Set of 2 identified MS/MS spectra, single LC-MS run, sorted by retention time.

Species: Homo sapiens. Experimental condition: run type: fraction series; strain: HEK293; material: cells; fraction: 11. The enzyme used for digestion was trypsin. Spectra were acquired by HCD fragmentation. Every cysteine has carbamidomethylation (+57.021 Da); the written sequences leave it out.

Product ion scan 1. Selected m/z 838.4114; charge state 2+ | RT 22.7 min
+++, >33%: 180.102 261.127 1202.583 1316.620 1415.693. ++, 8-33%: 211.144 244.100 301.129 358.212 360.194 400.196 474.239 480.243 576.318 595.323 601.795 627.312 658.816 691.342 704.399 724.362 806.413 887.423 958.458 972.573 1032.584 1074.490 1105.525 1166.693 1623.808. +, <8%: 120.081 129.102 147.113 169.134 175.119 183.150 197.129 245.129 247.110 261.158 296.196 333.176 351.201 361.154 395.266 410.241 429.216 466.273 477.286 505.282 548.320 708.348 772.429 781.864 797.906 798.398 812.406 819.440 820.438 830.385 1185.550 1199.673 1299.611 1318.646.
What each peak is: 1202.58 = y9 | 261.13 = b2 | 1415.69 = y11 | 1316.62 = y10 | 887.42 = y6 | 958.46 = y7 | 601.80 = y9^2+ | 806.41 = p-CH4SO^2+ | 360.19 = b3 | 595.32 = y4 | 724.36 = y5 | 1105.53 = y8 | 658.82 = y10^2+ | 474.24 = b4 | 296.20 = b3-CH4SO | 466.27 = y3 | 197.13 = b2-CH4SO | 361.15 = int. M(ox)VN | 410.24 = b4-CH4SO | 1299.61 = y10-NH3 | 129.10 = y1-H2O | 120.08 = imm F | 247.11 = int. M(ox)V | 781.86 = y12^2+ | 1185.55 = y9-NH3 | 708.35 = y11^2+ | 245.13 = int. PF | 147.11 = y1
Proposed peptide: LM(ox)VNPFAYEEYRK
Confidence: 0.99
Molecular formula: C77H114N18O22S | Calculated mass: 1674.8076 Da | Stretches of unproven order: Y11-R12

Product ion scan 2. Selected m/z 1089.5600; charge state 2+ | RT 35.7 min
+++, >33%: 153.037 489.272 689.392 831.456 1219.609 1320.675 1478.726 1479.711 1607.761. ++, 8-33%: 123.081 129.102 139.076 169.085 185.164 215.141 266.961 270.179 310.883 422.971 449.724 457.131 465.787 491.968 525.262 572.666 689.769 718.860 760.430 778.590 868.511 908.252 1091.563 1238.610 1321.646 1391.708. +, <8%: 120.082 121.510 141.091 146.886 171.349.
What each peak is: 1320.68 = y13 | 831.46 = y9 | 1478.73 = y15 | 689.39 = y7 | 489.27 = y5 | 1607.76 = y16 | 1219.61 = y12 | 1391.71 = y14 | 760.43 = y8 | 270.18 = b3
Proposed peptide: GLVSTLQ(deam)SATEQMAATVAGSVR
Confidence: 0.85
Molecular formula: C90H156N26O34S | Calculated mass: 2177.0998 Da | Stretches of unproven order: G1-V3, S4-L6, E11-M13, T16-V17, A18-R22